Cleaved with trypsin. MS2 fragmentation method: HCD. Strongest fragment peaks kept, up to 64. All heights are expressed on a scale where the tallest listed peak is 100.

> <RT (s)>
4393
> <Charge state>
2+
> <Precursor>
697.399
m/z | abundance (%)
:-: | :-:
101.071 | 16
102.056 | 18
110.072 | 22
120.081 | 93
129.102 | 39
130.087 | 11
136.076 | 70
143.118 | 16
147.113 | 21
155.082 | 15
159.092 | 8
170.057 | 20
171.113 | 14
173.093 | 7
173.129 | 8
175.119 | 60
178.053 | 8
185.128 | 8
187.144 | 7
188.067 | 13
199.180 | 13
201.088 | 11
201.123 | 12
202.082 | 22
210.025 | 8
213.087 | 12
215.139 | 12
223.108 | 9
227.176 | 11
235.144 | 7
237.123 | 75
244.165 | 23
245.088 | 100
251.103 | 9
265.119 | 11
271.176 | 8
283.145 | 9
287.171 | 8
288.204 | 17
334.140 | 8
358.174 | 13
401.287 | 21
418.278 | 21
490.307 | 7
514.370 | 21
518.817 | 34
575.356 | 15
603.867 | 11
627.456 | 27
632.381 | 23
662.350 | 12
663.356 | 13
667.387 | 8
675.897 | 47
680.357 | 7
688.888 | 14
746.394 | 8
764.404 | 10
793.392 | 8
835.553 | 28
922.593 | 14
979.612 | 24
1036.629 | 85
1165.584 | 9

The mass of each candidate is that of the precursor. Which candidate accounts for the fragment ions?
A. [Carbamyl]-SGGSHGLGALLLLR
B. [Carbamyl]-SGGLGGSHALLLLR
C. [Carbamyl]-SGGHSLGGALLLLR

Choose B, [Carbamyl]-SGGLGGSHALLLLR.

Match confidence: high
Ions assigned:
  175.119 y1+
  288.204 y2+
  401.287 y3+
  514.370 y4+
  627.456 y5+
  835.553 y7+
  418.278 y7++
  922.593 y8+
  979.612 y9+
  490.307 y9++
  1036.629 y10+
  518.817 y10++
  575.356 y11++
  603.867 y12++
  632.381 y13++
  188.067 b2+
  245.088 b3+
  358.174 b4+
  271.176 y2-NH3+
  170.057 b2-H2O+
  688.888 p-NH3++
  143.118 internal GL-CO
  171.113 internal GL
  185.128 internal AL
  199.180 internal LL-CO
  202.082 internal GGS
  227.176 internal LL
  110.072 imm H